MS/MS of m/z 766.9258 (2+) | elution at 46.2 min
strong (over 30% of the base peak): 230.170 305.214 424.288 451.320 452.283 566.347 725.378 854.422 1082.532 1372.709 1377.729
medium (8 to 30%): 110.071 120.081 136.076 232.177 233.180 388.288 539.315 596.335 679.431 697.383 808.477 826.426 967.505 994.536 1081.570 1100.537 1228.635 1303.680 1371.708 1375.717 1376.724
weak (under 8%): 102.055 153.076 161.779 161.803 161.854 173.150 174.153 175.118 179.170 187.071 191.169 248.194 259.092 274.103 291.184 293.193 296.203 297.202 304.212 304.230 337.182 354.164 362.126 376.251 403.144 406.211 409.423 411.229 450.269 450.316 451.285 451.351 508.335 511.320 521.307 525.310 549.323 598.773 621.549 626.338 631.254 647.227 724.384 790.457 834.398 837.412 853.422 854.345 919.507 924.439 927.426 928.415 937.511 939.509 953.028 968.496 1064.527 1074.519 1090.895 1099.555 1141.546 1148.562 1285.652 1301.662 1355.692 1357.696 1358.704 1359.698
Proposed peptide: [TMTpro]-FSGEELDK[TMTpro] - 0.99
Modifications: a TMTpro tag on the N-terminus and a TMTpro tag on K8
Theoretical neutral mass: 1531.8379 Da
Error: -0.6 ppm
Bonds covered: 7 of 7
Ions assigned:
- imm. E, 102.055
- imm. F, 120.081
- internal GE, 187.071
- internal EE, 259.092
- internal SGE, 274.103
- cleaved tag, 305.214
- internal SGEE, 403.144
- a(1), 424.288
- y(1), 451.320
- b(1), 452.283
- a(2), 511.320
- b(2)-H2O, 521.307
- b(2), 539.315
- y(2)-NH3, 549.323
- y(2), 566.347
- b(3), 596.335
- y(3), 679.431
- a(4), 697.383
- b(4), 725.378
- y(4)-H2O, 790.457
- y(4), 808.477
- a(5), 826.426
- b(5), 854.422
- y(5)-H2O, 919.507
- y(5), 937.511
- a(6), 939.509
- b(6), 967.505
- y(6), 994.536
- b(7)-H2O, 1064.527
- y(7), 1081.570
- b(7), 1082.532

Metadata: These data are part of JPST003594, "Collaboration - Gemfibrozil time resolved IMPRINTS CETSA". The sample was sourced from Homo sapiens. PC3 cells treated with gemfibrozil or DMSO, heat-challenged at several temperatures, soluble proteins digested, TMT16 labelled and pooled per temperature, fractionated offline, analysed on a Q Exactive. Experimental condition: strain: PC3; fraction: 8. Protease for the digest: trypsin. Spectra were acquired by HCD fragmentation; the instrument was Q Exactive.